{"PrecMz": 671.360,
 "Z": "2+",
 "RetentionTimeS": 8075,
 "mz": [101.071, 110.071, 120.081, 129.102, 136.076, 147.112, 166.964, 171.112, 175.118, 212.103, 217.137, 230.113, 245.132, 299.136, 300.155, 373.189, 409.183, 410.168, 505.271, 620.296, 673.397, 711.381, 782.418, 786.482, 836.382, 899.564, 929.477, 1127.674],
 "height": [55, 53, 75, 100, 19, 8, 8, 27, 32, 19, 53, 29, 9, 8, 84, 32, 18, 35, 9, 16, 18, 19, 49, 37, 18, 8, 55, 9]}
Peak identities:
m/z 147.112: y1
m/z 711.381: y6
m/z 782.418: y7
m/z 929.477: y8
m/z 171.112: b2
m/z 300.155: b3
m/z 129.102: y1-H2O
m/z 101.071: Q immonium
m/z 110.071: H immonium
m/z 120.081: F immonium
Assignment: LGELFAEAVQHK
Reliability: 0.99
Modifications: none | Intensity explained: 58% | Protein: Putative NAD(P)H nitroreductase (PP_4506, Q88EF9) | Protein positions: 58-69 | Organism: Pseudomonas putida | Precursor neutral mass: 1340.705 Da | Residues the ladder does not order: L1-G2, E7-H11
Apparently also in the isolation window: SKDLLITANLVR [z=2] - y1 175.118, y6 673.397, y7 786.482, y8 899.564, y10 1127.674

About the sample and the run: The sample under study is from Pseudomonas putida KT2440. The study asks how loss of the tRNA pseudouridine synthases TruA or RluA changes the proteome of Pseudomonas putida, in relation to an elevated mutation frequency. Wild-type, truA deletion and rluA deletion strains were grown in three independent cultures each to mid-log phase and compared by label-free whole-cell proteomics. Experimental condition: strain: PaW85 (KT2440 isogenic); material: whole cells; genotype: rluA deletion; medium: M9 glucose + casamino acids; time: mid-log phase. Protease for the digest: trypsin. MS used: LTQ Orbitrap XL.